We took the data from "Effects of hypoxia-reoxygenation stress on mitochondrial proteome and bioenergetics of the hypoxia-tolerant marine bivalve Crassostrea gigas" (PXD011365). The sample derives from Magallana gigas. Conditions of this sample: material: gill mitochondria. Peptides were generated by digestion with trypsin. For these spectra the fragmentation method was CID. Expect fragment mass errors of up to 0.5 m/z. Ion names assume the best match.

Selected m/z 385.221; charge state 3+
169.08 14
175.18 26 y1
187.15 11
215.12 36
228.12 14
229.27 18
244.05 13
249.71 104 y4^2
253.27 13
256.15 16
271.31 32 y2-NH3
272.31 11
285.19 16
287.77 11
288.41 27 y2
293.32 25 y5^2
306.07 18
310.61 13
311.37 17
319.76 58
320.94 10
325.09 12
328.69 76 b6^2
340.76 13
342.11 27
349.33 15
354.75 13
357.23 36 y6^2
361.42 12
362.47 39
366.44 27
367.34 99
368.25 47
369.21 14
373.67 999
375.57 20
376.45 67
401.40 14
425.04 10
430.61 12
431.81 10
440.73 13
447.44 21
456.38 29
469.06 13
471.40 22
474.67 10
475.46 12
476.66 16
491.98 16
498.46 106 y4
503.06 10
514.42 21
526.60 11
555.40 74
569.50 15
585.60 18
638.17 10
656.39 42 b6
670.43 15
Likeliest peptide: GHVFQSPIIR
How sure: secure
Intensity explained: 19%; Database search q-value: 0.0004; Observed mass: 1152.641 Da; Order not shown by the fragments: G1-F4, P7-I8